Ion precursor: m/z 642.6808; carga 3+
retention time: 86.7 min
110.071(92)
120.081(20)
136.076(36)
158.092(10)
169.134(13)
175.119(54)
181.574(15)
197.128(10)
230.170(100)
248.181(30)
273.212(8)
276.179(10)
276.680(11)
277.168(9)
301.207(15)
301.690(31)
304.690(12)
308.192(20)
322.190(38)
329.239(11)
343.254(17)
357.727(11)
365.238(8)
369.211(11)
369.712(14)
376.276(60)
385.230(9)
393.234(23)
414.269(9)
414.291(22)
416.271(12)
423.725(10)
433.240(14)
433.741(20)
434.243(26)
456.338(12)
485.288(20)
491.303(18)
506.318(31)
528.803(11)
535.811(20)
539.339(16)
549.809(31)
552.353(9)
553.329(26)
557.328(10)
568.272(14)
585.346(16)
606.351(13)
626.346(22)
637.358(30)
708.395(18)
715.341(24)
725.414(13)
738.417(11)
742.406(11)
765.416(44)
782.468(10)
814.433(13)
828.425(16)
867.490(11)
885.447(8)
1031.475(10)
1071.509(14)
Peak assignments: 120.08 immonium F, 136.08 immonium Y, 158.09 y1-NH3, 175.12 y1, 230.17 whole tag, 322.19 b3++, 485.29 b6++, 549.81 b7++, 568.27 y4, 606.35 b8++, 626.35 b3-NH3, 715.34 y5, 725.41 b4-NH3, 828.43 y6, 1071.51 y8
Plausible peptides:
* (tmt)-RQEVINELFYTER	0.99
Modified residues: a TMT 6/10/11-plex tag on the N-terminus
Chemical formula: C83[13C]4H137N22[15N]O26
Precursor mass error: -0.2 ppm
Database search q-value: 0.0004
From protein: Rho guanine nucleotide exchange factor 12 (Arhgef12, Q8R4H2)
Location: 788-800
Precursor neutral mass: 1925.021 Da
Order taken from the database: R1-E3, V4-I5, Y10-E12

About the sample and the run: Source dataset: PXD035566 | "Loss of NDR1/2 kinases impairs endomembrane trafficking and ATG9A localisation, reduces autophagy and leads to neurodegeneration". Taxonomy: Mus musculus. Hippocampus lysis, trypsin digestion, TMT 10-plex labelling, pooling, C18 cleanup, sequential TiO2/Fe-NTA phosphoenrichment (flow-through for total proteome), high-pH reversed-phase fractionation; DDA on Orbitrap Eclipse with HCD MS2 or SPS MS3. Conditions of this sample: strain: C57BL/6J background; material: hippocampus; time: postnatal day 20; extract: total proteome (phospho-enrichment flow-through), high-pH reversed-phase fraction; tmt mix: 5 control and 5 Ndr1/2 double knockout hippocampi; fraction: high-pH fraction 4. The protease here was trypsin. Run on Orbitrap Eclipse, fragmented with HCD.